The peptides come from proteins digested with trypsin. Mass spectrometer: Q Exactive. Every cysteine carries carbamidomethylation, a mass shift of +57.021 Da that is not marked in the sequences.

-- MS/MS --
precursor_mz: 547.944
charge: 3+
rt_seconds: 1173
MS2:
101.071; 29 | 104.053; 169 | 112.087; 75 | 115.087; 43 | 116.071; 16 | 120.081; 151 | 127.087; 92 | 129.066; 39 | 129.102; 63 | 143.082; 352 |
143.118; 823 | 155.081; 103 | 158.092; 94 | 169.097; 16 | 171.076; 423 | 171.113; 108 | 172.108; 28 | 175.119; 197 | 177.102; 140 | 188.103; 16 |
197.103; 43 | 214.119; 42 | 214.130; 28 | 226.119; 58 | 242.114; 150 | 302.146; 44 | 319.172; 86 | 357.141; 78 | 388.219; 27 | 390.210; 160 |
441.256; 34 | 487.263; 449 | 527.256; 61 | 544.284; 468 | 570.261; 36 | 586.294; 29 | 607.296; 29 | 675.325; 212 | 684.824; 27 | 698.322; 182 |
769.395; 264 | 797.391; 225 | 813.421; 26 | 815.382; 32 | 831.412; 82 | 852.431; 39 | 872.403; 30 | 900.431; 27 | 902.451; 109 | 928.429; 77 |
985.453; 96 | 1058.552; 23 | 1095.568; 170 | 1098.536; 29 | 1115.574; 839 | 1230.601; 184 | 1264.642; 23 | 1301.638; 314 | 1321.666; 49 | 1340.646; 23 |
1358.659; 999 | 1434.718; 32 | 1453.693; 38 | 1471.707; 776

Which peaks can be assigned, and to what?
internal GA-CO 101.07; imm(M) 104.05; imm(R-NH3) 112.09; internal GP-CO 127.09; internal GA 129.07; internal P[Oxidation]G-CO 143.08; a2 143.12; internal GP 155.08; y1-NH3 158.09; internal PA 169.10; internal P[Oxidation]G 171.08; b2 171.11; y1 175.12; internal GR 214.13; internal GPA 226.12; internal P[Oxidation]GA 242.11; y3-NH3 302.15; y3 319.17; internal P[Oxidation]GAD 357.14; y4 390.21; y5 487.26; y6 544.28; internal P[Oxidation]GADGR 570.26; y13-NH3++ 607.30; y7 675.33; y9 831.41; y10 902.45; y11 1058.55; b12 1098.54; y12 1115.57; y13 1230.60; y14 1301.64; y15-H2O 1340.65; y15 1358.66; y16-H2O 1453.69; y16 1471.71

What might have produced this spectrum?
GLP[Oxidation]GADGRAGVMGPAGSR
Assignment confidence: strong

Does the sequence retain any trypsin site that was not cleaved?
1 left uncut: after R8.